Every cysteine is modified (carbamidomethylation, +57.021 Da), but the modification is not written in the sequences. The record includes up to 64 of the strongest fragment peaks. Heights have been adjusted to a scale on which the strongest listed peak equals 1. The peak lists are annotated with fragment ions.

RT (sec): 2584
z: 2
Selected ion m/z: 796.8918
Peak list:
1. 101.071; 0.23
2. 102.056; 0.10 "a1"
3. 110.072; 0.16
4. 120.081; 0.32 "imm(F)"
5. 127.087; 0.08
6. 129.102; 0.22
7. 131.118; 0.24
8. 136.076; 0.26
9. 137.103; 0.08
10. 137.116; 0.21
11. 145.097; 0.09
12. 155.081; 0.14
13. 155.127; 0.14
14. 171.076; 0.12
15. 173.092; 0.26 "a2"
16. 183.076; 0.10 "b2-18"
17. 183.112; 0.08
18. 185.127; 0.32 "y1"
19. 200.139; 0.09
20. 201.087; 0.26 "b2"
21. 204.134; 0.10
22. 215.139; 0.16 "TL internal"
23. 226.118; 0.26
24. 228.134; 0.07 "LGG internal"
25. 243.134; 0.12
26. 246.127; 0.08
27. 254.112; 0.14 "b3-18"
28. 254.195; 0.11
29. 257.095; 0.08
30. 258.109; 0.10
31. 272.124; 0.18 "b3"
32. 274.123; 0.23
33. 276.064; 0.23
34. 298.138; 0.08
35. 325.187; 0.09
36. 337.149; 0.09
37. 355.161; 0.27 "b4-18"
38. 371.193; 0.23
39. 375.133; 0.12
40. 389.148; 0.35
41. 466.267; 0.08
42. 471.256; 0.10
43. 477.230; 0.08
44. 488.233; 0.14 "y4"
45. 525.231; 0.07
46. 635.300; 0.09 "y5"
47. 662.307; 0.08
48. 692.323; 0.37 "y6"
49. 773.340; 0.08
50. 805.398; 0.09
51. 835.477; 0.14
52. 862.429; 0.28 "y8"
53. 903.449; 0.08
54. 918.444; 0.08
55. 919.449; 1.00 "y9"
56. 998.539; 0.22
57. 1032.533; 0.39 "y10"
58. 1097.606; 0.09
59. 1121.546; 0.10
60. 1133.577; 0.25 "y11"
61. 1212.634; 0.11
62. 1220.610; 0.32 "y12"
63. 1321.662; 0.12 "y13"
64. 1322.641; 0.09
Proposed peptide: EAATSTLGGLGFSSER[Label:13C(6)15N(4)], 0.99
Modifications: a heavy SILAC label on R16
Elemental formula: C60[13C]6H107N15[15N]4O26
Monoisotopic mass: 1591.7717 Da
Error: -1.7 ppm
Share of listed intensity explained: 46%
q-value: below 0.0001
Source protein: BCL-6 corepressor (BCOR, Q6W2J9)
Position in protein: 103-118

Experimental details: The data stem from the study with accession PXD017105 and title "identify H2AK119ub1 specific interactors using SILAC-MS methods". The sample material stems from Homo sapiens. Proteolysis: trypsin. Fragmentation by HCD; spectra measured on Q Exactive.